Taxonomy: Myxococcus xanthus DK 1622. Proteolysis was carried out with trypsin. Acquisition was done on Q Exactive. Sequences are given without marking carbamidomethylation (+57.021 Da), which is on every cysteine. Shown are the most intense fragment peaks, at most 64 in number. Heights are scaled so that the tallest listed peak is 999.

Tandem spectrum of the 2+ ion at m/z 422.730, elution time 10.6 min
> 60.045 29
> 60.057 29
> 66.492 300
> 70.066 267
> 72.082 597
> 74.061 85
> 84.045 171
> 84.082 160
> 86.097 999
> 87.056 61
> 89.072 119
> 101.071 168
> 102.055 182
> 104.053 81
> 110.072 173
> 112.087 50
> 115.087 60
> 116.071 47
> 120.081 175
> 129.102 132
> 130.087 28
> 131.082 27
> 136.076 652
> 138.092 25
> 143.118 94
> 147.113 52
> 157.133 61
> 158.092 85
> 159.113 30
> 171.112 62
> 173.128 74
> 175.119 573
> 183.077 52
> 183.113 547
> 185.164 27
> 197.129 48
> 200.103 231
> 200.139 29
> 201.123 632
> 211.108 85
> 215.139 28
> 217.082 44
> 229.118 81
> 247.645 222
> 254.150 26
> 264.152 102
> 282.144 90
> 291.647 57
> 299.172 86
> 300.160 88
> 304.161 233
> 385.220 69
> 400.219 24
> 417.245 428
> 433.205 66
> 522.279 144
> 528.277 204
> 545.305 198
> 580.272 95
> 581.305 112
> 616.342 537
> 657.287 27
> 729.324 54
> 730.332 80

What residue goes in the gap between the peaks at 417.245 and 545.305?
The interval measures 128.060 and matches glutamine (Q), residue mass 128.059.

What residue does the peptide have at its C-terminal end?
Residue: arginine (R).

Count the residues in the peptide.
7 residues.

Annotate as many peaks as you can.
mz,ion
86.097,imm(L/I)
201.123,a2
72.082,imm(V)
175.119,y1
616.342,y5
417.245,y3
304.161,y2
200.103,int. AQ
528.277,y4-NH3
545.305,y4
102.055,a1
84.045,imm(E-H2O)
101.071,imm(Q)
264.152,y4-H2O++
143.118,int. VA-CO
282.144,b3-H2O
299.172,int. VAQ
158.092,y1-NH3
211.108,b2-H2O
229.118,b2
171.112,int. VA
112.087,imm(R-NH3)
400.219,y3-NH3

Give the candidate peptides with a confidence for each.
EVAQLER
How sure: 99%